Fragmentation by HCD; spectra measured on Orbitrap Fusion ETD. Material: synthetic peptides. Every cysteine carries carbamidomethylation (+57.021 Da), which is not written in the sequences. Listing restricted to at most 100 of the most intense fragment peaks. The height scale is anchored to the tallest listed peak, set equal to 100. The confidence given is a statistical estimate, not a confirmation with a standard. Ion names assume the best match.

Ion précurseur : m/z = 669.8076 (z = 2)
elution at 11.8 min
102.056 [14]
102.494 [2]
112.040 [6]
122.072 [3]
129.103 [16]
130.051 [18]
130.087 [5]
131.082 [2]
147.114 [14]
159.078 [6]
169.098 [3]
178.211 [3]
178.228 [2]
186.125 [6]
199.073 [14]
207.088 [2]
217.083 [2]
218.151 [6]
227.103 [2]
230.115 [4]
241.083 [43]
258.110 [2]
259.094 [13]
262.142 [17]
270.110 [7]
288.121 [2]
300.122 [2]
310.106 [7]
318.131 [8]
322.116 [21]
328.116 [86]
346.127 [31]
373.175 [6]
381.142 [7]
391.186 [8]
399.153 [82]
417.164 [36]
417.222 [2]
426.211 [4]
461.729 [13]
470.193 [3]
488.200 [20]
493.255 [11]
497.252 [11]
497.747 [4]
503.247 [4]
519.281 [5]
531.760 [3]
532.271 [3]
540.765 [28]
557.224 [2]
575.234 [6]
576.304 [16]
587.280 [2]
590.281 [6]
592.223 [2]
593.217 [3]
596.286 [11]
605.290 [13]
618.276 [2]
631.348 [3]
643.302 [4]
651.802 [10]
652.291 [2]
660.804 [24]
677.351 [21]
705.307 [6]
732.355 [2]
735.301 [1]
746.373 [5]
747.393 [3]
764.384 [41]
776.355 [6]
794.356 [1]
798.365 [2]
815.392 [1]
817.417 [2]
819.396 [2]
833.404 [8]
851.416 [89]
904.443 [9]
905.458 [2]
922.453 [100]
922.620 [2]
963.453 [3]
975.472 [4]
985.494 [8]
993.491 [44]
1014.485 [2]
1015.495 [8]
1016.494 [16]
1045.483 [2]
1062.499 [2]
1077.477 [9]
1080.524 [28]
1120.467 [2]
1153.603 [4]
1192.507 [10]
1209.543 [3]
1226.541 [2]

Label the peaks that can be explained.
102.056 -> a1, 129.103 -> y1-H2O, 130.051 -> b1, 130.087 -> y1-NH3, 131.082 -> internal SA-CO, 147.114 -> y1, 159.078 -> internal SA, 186.125 -> internal GK, 199.073 -> internal ES-H2O, 217.083 -> internal ES, 230.115 -> internal SAA, 241.083 -> b2-H2O, 259.094 -> b2, 262.142 -> y2, 270.110 -> internal ESA-H2O, 288.121 -> internal ESA, 318.131 -> a3, 328.116 -> b3-H2O, 346.127 -> b3, 373.175 -> y3-H2O, 391.186 -> y3, 399.153 -> b4-H2O, 417.164 -> b4, 426.211 -> y8²⁺, 461.729 -> y9²⁺, 470.193 -> b5-H2O, 488.200 -> b5, 497.252 -> y10²⁺, 497.747 -> y10²⁺ 13C, 519.281 -> y4, 531.760 -> y11-H2O²⁺, 532.271 -> y11-H2O²⁺ 13C, 540.765 -> y11²⁺, 557.224 -> b6-H2O, 575.234 -> b6, 576.304 -> y5, 596.286 -> y12-H2O²⁺, 605.290 -> y12²⁺, 660.804 -> p-H2O²⁺, 677.351 -> y6, 746.373 -> y7-H2O, 764.384 -> y7, 833.404 -> y8-H2O, 851.416 -> y8, 904.443 -> y9-H2O, 905.458 -> y9-H2O 13C, 922.453 -> y9, 975.472 -> y10-H2O, 993.491 -> y10, 1077.477 -> b11, 1080.524 -> y11, 1192.507 -> b12

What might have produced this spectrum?
[Acetyl]-SESAASSTGKEDK
Match probability: 0.90

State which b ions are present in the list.
b1, b2, b3, b4, b5, b6, b11 and b12.

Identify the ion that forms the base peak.
Ion y9 is the peak at m/z 922.453: the last 9 residues (ASSTGKEDK), charge 1+.